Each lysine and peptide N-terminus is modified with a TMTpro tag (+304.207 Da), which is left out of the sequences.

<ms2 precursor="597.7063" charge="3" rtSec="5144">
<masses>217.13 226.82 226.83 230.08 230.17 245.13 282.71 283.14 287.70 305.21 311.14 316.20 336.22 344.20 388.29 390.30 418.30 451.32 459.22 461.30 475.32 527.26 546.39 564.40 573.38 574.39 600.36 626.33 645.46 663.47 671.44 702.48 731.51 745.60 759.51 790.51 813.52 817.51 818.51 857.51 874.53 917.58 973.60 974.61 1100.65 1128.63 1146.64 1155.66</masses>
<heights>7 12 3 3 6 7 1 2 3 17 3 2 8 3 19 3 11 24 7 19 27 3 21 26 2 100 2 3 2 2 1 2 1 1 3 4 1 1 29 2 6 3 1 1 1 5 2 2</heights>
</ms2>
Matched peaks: none made
First choice: not identified

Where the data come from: The digestion used trypsin. Data acquired on Orbitrap Fusion Lumos.